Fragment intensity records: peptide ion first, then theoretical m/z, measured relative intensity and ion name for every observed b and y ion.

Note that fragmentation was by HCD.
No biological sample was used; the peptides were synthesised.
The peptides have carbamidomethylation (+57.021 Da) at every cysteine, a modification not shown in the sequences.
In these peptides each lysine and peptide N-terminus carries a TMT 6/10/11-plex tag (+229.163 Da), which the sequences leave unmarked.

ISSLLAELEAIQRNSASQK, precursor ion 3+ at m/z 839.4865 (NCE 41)
343.254 : 0.79 b1
376.276 : 1.00 y1
430.286 : 0.28 b2
504.334 : 0.14 y2
510.293 : 0.04 y7^2+
517.318 : 0.48 b3
574.323 : 0.03 y8^2+
591.366 : 0.27 y3
630.402 : 0.69 b4
662.403 : 0.16 y4
666.383 : 0.19 y10^2+
743.486 : 0.53 b5
749.435 : 0.14 y5
787.447 : 0.06 y12^2+
814.524 : 0.37 b6
863.478 : 0.18 y6
887.486 : 0.08 y14^2+
943.566 : 0.54 b7
1056.650 : 0.13 b8
1087.603 : 0.07 y18^2+
1185.693 : 0.13 b9
1256.730 : 0.11 b10
1260.722 : 0.06 y9
1331.759 : 0.07 y10
1702.929 : 0.04 y13

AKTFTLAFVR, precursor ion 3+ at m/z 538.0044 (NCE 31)
175.119 : 0.51 y1
274.187 : 1.00 y2
301.207 : 0.04 b1
329.736 : 0.07 b2^2+
380.260 : 0.08 b3^2+
421.256 : 0.01 y3
453.794 : 0.15 b4^2+
492.293 : 0.05 y4
504.318 : 0.14 b5^2+
560.860 : 0.25 b6^2+
596.379 : 0.81 b7^2+
605.377 : 0.06 y5
656.403 : 0.16 y9^2+
669.913 : 0.65 b8^2+
706.425 : 0.12 y6
719.447 : 0.25 b9^2+
853.493 : 0.06 y7
954.541 : 0.07 y8
1191.750 : 0.02 b7

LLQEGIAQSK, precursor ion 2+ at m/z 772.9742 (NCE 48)
343.254 : 1.00 b1
376.276 : 0.17 y1
456.338 : 0.37 b2
463.308 : 0.22 y2
584.397 : 0.20 b3
591.366 : 0.08 y3
662.403 : 0.11 y4
713.440 : 0.13 b4
770.461 : 0.19 b5
775.488 : 0.01 y5
832.509 : 0.04 y6
883.545 : 0.05 b6
954.582 : 0.03 b7
961.552 : 0.02 y7

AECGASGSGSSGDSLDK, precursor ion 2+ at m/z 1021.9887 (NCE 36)
301.207 : 0.19 b1
376.276 : 1.00 y1
430.250 : 0.26 b2
491.303 : 0.20 y2
590.281 : 0.10 b3
604.387 : 0.07 y3
647.302 : 0.17 b4
691.419 : 0.61 y4
718.339 : 0.24 b5
805.371 : 0.16 b6
862.393 : 0.08 b7
863.467 : 0.09 y6
949.425 : 0.09 b8
950.499 : 0.08 y7
1006.446 : 0.09 b9
1037.531 : 0.06 y8
1093.478 : 0.04 b10
1094.553 : 0.11 y9
1180.510 : 0.11 b11
1181.585 : 0.08 y10
1237.532 : 0.03 b12
1238.606 : 0.12 y11
1325.638 : 0.14 y12
1352.559 : 0.41 b13
1396.675 : 0.02 y13
1439.591 : 0.05 b14
1453.697 : 0.12 y14
1552.675 : 0.06 b15
1613.727 : 0.08 y15
1667.702 : 0.35 b16
1742.770 : 0.07 y16

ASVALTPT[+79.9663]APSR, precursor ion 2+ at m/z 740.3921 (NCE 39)
175.119 : 0.54 y1
301.207 : 0.50 b1
359.204 : 0.33 y3
388.239 : 0.58 b2
430.241 : 0.36 y4
487.308 : 0.50 b3
558.345 : 1.00 b4
671.429 : 0.64 b5
772.477 : 0.65 b6

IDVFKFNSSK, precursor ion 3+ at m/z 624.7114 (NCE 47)
343.254 : 0.26 b1
376.276 : 0.30 y1
458.281 : 1.00 b2
463.308 : 0.15 y2
531.342 : 0.05 b5^2+
550.340 : 0.16 y3
557.350 : 0.24 b3
584.858 : 0.01 y6^2+
604.876 : 0.01 b6^2+
658.392 : 0.02 y7^2+
661.897 : 0.02 b7^2+
664.383 : 0.14 y4
704.418 : 0.13 b4
705.413 : 0.05 b8^2+
707.927 : 0.03 y8^2+
765.440 : 0.02 y9^2+
811.451 : 0.14 y5
1168.709 : 0.02 y6

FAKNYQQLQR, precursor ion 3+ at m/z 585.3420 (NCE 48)
175.119 : 1.00 y1
303.178 : 0.16 y2
377.239 : 0.41 b1
403.270 : 0.32 b3^2+
416.262 : 0.10 y3
448.276 : 0.20 b2
460.292 : 0.58 b4^2+
541.824 : 0.18 b5^2+
544.320 : 0.09 y4
605.853 : 0.17 b6^2+
669.882 : 0.04 b7^2+
672.379 : 0.05 y5
689.394 : 0.03 y9^2+
790.453 : 0.02 b9^2+
835.442 : 0.06 y6
919.577 : 0.02 b4
949.485 : 0.06 y7

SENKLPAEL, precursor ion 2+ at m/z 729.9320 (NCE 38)
261.145 : 0.03 y2
317.202 : 0.11 b1
332.182 : 0.02 y3
429.234 : 0.19 y4
446.245 : 0.16 b2
459.276 : 0.62 b4^2+
507.313 : 0.01 y7^2+
515.818 : 1.00 b5^2+
560.288 : 0.09 b3
564.345 : 0.12 b6^2+
599.863 : 0.37 b7^2+
664.385 : 0.45 b8^2+
899.576 : 0.03 y6
917.546 : 0.08 b4
1013.619 : 0.04 y7
1030.630 : 0.08 b5
1142.662 : 0.02 y8

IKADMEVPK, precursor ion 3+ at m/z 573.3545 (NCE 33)
237.168 : 0.10 y2^2+
343.254 : 0.04 b1
350.760 : 0.05 b2^2+
376.276 : 0.07 y1
386.278 : 0.04 b3^2+
443.792 : 1.00 b4^2+
473.328 : 0.59 y2
509.312 : 0.08 b5^2+
572.397 : 0.07 y3
573.833 : 0.40 b6^2+
623.367 : 0.19 b7^2+
688.405 : 0.04 y8^2+
701.440 : 0.02 y4
832.480 : 0.09 y5
886.576 : 0.01 b4
1146.659 : 0.03 b6
1245.728 : 0.02 b7

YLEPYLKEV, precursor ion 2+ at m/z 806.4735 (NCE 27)
393.234 : 0.47 b1
489.297 : 0.04 y6^2+
506.318 : 0.35 b2
604.387 : 0.14 y3
635.360 : 1.00 b3
683.413 : 0.38 b7^2+
717.471 : 0.07 y4
732.413 : 0.04 b4
747.934 : 0.47 b8^2+
895.476 : 0.06 b5
977.587 : 0.80 y6
1008.560 : 0.06 b6
1106.630 : 0.22 y7
1219.714 : 0.20 y8

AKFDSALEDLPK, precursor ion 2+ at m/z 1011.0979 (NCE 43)
301.207 : 0.18 b1
376.276 : 0.49 y1
473.328 : 1.00 y2
539.818 : 0.07 b6^2+
586.413 : 0.21 y3
596.361 : 0.03 b7^2+
658.465 : 0.21 b2
660.882 : 0.02 b8^2+
701.440 : 0.03 y4
718.395 : 0.10 b9^2+
805.534 : 0.06 b3
920.561 : 0.30 b4
1007.593 : 0.09 b5
1078.630 : 0.07 b6
1101.635 : 0.02 y8
1191.714 : 0.03 b7
1320.756 : 0.03 b8
1435.783 : 0.09 b9

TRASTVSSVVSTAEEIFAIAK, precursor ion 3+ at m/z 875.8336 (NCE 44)
244.163 : 0.01 b2^2+
331.218 : 0.03 b1
373.722 : 0.05 b5^2+
376.276 : 0.73 y1
423.256 : 0.06 b6^2+
447.313 : 1.00 y2
466.772 : 0.21 b7^2+
510.288 : 0.81 b8^2+
559.822 : 0.67 b9^2+
560.397 : 0.37 y3
609.356 : 0.40 b10^2+
631.434 : 0.39 y4
645.388 : 0.03 b4
652.872 : 0.18 b11^2+
703.396 : 0.05 b12^2+
738.915 : 0.05 b13^2+
746.436 : 0.05 b5
778.502 : 0.36 y5
803.436 : 0.11 b14^2+
845.504 : 0.08 b6
867.957 : 0.06 b15^2+
891.586 : 0.06 y6
932.536 : 0.09 b7
940.533 : 0.01 y16^2+
1019.568 : 0.40 b8
1118.637 : 0.30 b9
1149.672 : 0.02 y8
1217.705 : 0.08 b10
1304.737 : 0.04 b11
1405.785 : 0.02 b12
1605.865 : 0.02 b14
1734.907 : 0.02 b15

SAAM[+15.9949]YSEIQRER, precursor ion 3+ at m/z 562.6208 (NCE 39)
175.119 : 1.00 y1
294.664 : 0.05 y4^2+
304.162 : 0.21 y2
317.202 : 0.15 b1
351.206 : 0.85 y5^2+
388.239 : 0.28 b2
415.728 : 0.21 y6^2+
459.276 : 0.95 b3
540.775 : 0.38 y8^2+
588.321 : 0.15 y4
606.312 : 0.42 b4
691.850 : 0.05 b10^2+
701.405 : 0.11 y5
756.372 : 0.11 b11^2+
769.375 : 0.07 b5
830.448 : 0.05 y6
917.480 : 0.07 y7
985.450 : 0.09 b7
1080.543 : 0.04 y8